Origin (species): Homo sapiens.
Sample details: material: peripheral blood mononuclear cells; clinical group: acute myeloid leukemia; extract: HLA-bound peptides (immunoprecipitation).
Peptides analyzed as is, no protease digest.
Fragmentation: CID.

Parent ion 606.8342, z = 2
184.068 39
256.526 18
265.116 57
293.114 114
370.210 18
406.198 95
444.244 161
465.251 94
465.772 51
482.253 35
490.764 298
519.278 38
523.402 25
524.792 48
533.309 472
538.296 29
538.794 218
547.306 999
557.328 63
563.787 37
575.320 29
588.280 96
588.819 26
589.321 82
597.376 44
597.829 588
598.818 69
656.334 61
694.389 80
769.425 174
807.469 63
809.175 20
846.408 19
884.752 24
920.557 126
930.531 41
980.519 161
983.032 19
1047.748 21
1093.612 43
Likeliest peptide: YEILHLPNLT
Confidence: almost certain
Modified residues: none | Elemental formula: C57H89N13O16 | Monoisotopic mass: 1211.6550 Da | Cleavages seen: 7 of 9 | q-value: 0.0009 | Taxon: Staphylococcus aureus
Marked peaks: b9(2+) (547.31); precursor-H2O(2+) (597.83); b8(2+) (490.76); b9-NH3(2+) (538.79); b6 (769.43); b8 (980.52); y4 (444.24); y8 (920.56); b2 (293.11); b3 (406.20); y6 (694.39); y5 (557.33); y7 (807.47); b5 (656.33); a2 (265.12); b9 (1093.61); b4 (519.28); b8-NH3(2+) (482.25); b9-H2O(2+) (538.30)